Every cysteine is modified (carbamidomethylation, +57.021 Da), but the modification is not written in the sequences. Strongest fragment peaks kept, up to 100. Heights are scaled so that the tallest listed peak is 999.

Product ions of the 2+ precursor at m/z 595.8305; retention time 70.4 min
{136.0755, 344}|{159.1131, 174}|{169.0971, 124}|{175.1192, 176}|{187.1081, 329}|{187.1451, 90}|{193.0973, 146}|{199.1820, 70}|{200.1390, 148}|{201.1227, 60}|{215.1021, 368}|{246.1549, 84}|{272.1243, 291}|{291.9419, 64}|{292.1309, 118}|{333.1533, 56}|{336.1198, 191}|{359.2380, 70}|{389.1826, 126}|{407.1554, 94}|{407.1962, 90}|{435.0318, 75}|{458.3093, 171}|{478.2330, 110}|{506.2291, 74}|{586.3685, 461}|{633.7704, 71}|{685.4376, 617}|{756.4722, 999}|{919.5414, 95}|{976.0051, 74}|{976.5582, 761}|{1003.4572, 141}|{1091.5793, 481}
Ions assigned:
136.0755 immonium Y
175.1192 y1
187.1081 a2
215.1021 b2
246.1549 y2
272.1243 b3
292.1309 internal GYA
336.1198 internal DGY
359.2380 y3
407.1554 internal DGYA
458.3093 y4
478.2330 a5
506.2291 b5
586.3685 y5
685.4376 y6
756.4722 y7
919.5414 y8
976.5582 y9
1091.5793 y10
Assignment: VDGYAVQVLAR
Posterior probability: 0.99
Next best: -
Modified residues: none | Theoretical neutral mass: 1189.6455 Da | Intensity explained: 79% | Cleavages seen: 10 of 10 | Protein: Acid phosphatase (RvY_18796-1, A0A1D1W747) | Location: 296-306 | Observed mass: 1189.646 Da

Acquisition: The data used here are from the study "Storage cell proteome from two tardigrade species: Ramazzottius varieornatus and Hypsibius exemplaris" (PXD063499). The study covers Ramazzottius varieornatus and Hypsibius exemplaris. The sample: material: storage cells; treatment: starved 48 h. Protein digestion was performed with trypsin. Fragmentation: HCD; instrument: Orbitrap Exploris 480.